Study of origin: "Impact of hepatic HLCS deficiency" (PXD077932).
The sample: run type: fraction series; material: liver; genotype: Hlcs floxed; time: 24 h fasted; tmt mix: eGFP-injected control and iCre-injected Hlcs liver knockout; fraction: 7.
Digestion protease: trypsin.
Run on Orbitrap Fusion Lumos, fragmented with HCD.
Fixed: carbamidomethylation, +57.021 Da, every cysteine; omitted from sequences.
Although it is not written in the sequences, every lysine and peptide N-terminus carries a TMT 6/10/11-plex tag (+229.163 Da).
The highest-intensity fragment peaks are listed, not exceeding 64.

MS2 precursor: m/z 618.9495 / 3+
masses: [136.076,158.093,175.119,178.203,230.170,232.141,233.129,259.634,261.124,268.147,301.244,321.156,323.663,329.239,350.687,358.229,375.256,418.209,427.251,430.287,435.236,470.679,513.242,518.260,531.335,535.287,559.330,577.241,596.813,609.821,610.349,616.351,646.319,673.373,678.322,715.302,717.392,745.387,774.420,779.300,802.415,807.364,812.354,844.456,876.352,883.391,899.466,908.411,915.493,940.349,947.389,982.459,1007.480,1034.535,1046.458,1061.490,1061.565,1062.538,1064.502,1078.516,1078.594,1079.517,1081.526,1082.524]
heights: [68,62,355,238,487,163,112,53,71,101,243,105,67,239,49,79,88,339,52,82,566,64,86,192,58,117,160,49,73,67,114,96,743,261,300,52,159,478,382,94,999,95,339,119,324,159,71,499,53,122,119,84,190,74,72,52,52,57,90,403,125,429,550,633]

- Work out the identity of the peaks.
  y1 175.119; y2 232.141; y8 940.349; y8++ 470.679; b2 358.229; b3 518.260; b4 646.319; b5 745.387; b6 844.456; b7 915.493; y1-NH3 158.093; y5-CH4SO 577.241; y7-CH4SO 779.300; y8-CH4SO 876.352; y9-CH4SO 947.389; y10-CH4SO 1046.458; a5 717.392; whole tag 230.170

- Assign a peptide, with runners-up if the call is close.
  AGCQVVAPSDM(ox)M(ox)DGR
Conf.: 99%
Looks chimeric with: VTEGGEPYR, 2+, precursor 618.83. Ions: b2 430.287; y3 435.236; b3 559.330; b4 616.351; b5 673.373; y6 678.322; b6 802.415; y7 807.364; b7 899.466; y8 908.411; b8 1062.538